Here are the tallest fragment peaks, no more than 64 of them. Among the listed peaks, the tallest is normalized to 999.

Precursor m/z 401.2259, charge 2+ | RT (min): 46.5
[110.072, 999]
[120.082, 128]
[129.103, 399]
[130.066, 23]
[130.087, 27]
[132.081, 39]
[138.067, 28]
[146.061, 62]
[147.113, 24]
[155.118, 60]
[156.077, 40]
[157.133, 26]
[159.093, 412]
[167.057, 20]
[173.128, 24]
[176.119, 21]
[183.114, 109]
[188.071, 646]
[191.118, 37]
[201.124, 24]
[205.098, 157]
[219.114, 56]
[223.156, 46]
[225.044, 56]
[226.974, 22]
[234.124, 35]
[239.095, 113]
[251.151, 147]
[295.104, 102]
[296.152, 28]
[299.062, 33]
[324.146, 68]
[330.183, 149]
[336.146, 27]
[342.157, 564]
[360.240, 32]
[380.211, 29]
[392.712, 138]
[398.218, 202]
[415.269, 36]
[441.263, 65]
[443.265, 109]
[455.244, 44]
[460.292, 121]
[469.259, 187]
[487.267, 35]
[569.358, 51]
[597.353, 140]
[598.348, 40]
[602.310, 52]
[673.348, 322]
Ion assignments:
205.098 → y1 +W
342.157 → y2 +H
455.244 → y3 +L
602.310 → y4 +F
673.348 → y5 +A
460.292 → b4
597.353 → b5 +H
324.146 → y2-H2O
183.114 → b2-NH3
330.183 → b3-NH3
443.265 → b4-NH3
569.358 → a5
392.712 → p-NH3²⁺
191.118 → AF-CO internal
219.114 → AF internal
223.156 → LH-CO internal
251.151 → LH internal
398.218 → FLH internal
469.259 → AFLH internal
110.072 → Imm-H
120.082 → Imm-F
159.093 → Imm-W
Ranked matches:
- KAFLHW (prob. 0.50)
- KAFIHW (prob. 0.50)
I/L variants: identical fragment masses.
Precursor neutral mass: 800.437 Da

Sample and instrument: The material is from Homo sapiens. Acquired with HCD fragmentation.